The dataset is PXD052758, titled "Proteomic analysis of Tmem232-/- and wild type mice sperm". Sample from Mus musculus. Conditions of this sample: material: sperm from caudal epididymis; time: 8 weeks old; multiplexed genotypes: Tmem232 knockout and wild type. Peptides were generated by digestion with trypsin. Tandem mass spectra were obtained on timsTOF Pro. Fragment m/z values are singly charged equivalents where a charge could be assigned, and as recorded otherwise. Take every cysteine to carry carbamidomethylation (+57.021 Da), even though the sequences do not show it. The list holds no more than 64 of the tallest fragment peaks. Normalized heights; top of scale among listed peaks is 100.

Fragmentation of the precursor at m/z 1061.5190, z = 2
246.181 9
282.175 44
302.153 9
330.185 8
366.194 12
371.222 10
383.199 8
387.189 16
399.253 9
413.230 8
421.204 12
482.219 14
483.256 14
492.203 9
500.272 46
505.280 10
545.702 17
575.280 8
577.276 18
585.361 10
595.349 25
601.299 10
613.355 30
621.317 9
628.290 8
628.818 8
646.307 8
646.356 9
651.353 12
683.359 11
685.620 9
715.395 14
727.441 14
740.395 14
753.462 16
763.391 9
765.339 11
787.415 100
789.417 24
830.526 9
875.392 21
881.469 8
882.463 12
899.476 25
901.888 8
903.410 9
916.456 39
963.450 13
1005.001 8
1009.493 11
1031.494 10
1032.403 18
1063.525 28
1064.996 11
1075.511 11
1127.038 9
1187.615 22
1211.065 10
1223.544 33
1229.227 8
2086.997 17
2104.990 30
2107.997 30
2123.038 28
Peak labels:
246.18  y2
371.22  b4
387.19  SVAE internal
500.27  b5
505.28  y4
585.36  a6
595.35  b6-H2O
613.36  b6
787.42  y7
881.47  b9-H2O
882.46  b9-NH3
899.48  b9
903.41  y16-NH3 2+
916.46  y8
1063.53  y9
1223.54  y10
Top hit: LSVAEITNACFEPANQMVK
Match probability: 99%
Modifications: only the fixed ones | Molecular formula: C91H148N24O30S2 | Monoisotopic mass: 2121.0235 Da | Precursor error: -0.0 ppm | Cleavages seen: 9 of 18 | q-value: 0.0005 | Precursor neutral mass: 2121.023 Da | Peptide ends: one end was not made by the enzyme